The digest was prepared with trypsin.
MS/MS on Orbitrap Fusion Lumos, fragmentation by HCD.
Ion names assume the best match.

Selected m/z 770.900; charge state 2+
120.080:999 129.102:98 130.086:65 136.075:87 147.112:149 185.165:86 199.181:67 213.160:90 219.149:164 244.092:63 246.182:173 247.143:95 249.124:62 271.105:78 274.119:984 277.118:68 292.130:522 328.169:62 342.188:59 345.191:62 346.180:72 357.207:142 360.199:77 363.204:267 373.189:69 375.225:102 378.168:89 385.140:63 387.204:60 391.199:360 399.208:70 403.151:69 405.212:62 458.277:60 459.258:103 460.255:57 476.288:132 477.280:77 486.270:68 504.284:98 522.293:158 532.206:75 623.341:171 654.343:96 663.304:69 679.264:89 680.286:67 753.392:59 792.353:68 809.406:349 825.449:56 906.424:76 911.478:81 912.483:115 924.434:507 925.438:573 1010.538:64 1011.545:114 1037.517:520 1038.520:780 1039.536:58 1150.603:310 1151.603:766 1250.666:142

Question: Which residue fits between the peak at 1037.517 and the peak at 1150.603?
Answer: It works out to 113.086, which fits leucine or isoleucine (L/I) (residue mass 113.084).

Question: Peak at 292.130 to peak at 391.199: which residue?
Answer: Spacing 99.069 -> valine (V), residue mass 99.068.

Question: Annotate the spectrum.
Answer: 147.112 -> y1 +K; 246.182 -> y2 +V; 375.225 -> y3 +E; 522.293 -> y4 +F; 623.341 -> y5 +T; 809.406 -> y7 +GE; 924.434 -> y8 +D; 1037.517 -> y9 +L; 1150.603 -> y10 +L; 292.130 -> b3 +GSF; 391.199 -> b4 +V; 504.284 -> b5 +L; 129.102 -> y1-H2O; 130.086 -> y1-NH3; 906.424 -> y8-H2O; 274.119 -> b3-H2O; 373.189 -> b4-H2O; 486.270 -> b5-H2O; 363.204 -> a4; 476.288 -> a5; 185.165 -> int(VL-CO); 213.160 -> int(VL); 219.149 -> int(FV-CO); 247.143 -> int(FV); 249.124 -> int(TF); 277.118 -> int(FE); 378.168 -> int(ETF); 120.080 -> imm(F); 925.438 -> y8 13C

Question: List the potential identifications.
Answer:
  GSFVLLDGETFEVK, 99%

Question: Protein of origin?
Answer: Selenium-binding protein 2 (Selenbp2, Q63836), residues 161 to 174 (shared; other genes: 1).

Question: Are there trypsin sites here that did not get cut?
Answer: Zero missed sites.